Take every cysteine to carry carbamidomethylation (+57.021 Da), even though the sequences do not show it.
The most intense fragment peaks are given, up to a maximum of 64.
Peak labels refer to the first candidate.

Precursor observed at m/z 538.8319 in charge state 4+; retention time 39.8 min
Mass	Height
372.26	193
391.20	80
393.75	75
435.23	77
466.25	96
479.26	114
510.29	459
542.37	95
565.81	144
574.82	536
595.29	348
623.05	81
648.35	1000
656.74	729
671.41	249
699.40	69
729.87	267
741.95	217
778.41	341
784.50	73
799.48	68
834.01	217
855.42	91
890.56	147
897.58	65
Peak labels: 372.26 is y3 +PKK | 542.37 is y5 +GL | 671.41 is y6 +E | 784.50 is y7 +I | 897.58 is y8 +L | 741.95 is y13^2 | 834.01 is y15^2 +AL | 890.56 is y16^2 +L | 623.05 is y17^3 +S | 656.74 is y18^3 +T
Sequence: ALTSLALKEAKELIEGLPKK
ID confidence: 0.99
Chemical formula: C98H174N24O29
Monoisotopic mass: 2151.2879 Da
Matched intensity: 35%
Bonds covered: 10 of 19
Neutral mass: 2151.298 Da
Residues the ladder does not order: A1-L2, A6-L7, K8-E12, G16-L17, P18-K20

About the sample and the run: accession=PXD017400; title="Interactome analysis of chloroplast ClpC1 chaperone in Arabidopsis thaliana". Sample source (organism): Arabidopsis thaliana. The sample: material: rosette leaf, StrepTactin affinity eluate. Proteolysis: trypsin. The experiment used Q Exactive as its mass spectrometer.